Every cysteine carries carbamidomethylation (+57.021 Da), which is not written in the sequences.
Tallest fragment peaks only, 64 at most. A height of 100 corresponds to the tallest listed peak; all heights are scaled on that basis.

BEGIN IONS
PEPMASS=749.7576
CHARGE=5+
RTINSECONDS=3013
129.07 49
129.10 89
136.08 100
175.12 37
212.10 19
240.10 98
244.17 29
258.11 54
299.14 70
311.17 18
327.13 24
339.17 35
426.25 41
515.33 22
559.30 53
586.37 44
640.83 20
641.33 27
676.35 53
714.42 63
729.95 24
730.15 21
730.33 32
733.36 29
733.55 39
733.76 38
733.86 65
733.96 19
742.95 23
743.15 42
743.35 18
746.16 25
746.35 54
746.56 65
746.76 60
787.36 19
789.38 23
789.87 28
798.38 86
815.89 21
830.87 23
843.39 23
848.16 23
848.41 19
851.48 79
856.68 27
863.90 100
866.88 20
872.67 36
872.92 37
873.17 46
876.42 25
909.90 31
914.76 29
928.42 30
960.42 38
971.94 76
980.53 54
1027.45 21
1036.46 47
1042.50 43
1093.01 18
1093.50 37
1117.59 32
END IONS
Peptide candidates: {"EQVEKNM[Oxidation]KDAKDKLESEMEDAYHEHQANLLR": "confident, 99%"}
Calculated mass: 3743.7519 Da
Error: -0.1 ppm
Explained intensity: 62%
Bonds covered: 19 of 30
From protein: Splicing factor, proline- and glutamine-rich (SFPQ, P23246)
Protein's organism: Homo sapiens
Stretches of unproven order: E1-Q2, V3-K8, A10-K13, N28-L30
Peak identities:
175.12  y1+
515.33  y4+
586.37  y5+
714.42  y6+
851.48  y7+
426.25  y7++
980.53  y8+
1117.59  y9+
559.30  y9++
640.83  y10++
676.35  y11++
733.86  y12++
798.38  y13++
863.90  y14++
928.42  y15++
971.94  y16++
1036.46  y17++
1093.01  y18++
876.42  y22+++
914.76  y23+++
258.11  b2+
789.38  y13-H2O++
789.87  y13-NH3++
1027.45  y17-H2O++
240.10  b2-H2O+
339.17  b3-H2O+
746.16  prec-H2O^5
746.35  prec-NH3^5
136.08  imm Y
641.33  y10++ iso1
746.56  prec-NH3^5 iso1
746.76  prec-NH3^5 iso2
1093.50  y18++ iso1

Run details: Sample organism: Homo sapiens. Recorded for this sample: clinical group: histologically normal; time: fetal; material: ovary; extract: basic reversed-phase peptide fractionation; method: basic reversed-phase fractionation, LTQ Orbitrap Elite; fraction: 08. The peptides result from digestion with trypsin. The fragments were produced by HCD.